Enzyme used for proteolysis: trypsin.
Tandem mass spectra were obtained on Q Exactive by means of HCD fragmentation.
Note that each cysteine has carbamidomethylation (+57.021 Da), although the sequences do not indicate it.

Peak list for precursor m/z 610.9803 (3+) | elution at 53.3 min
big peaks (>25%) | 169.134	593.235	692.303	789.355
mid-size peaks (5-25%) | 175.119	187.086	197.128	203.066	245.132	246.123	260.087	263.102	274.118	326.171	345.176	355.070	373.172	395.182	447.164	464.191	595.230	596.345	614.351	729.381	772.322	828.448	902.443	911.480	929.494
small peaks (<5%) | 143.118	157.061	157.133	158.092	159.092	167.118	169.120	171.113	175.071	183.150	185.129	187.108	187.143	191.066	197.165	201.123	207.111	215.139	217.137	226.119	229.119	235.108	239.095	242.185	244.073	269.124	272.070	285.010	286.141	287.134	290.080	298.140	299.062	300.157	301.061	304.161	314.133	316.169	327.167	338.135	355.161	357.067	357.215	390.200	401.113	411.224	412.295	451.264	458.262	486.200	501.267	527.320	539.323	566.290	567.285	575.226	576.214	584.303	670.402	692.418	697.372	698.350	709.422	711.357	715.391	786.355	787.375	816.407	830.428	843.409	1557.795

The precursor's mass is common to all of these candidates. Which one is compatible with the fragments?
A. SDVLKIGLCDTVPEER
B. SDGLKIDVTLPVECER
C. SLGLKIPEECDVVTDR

SDGLKIDVTLPVECER, candidate B. Matching the b and y ions to the spectrum gives 4 for A, 16 for B and 2 for C.

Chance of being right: 99%
Labelled peaks: 143.118 [GL-CO internal], 158.092 [y1-NH3], 169.134 [PV-CO internal], 171.113 [GL internal], 175.071 [a2], 175.119 [y1], 187.143 [TL-CO internal], 197.128 [PV internal], 201.123 [VT internal], 203.066 [b2], 215.139 [TL internal], 229.119 [ID internal], 242.185 [LK internal], 260.087 [b3], 272.070 [EC-H2O internal], 286.141 [DGL internal], 287.134 [y2-NH3], 290.080 [EC internal], 304.161 [y2], 326.171 [PVE internal], 345.176 [a4], 355.161 [b4-H2O], 357.215 [KID internal], 373.172 [b4], 395.182 [y6 2+], 412.295 [GLKI internal], 447.164 [y3-NH3], 464.191 [y3], 486.200 [PVEC internal], 501.267 [b5], 575.226 [y4-H2O], 576.214 [y4-NH3], 593.235 [y4], 596.345 [b6-H2O], 614.351 [b6], 692.303 [y5], 729.381 [b7], 772.322 [y6-NH3], 789.355 [y6], 828.448 [b8], 902.443 [y7], 911.480 [b9-H2O], 929.494 [b9]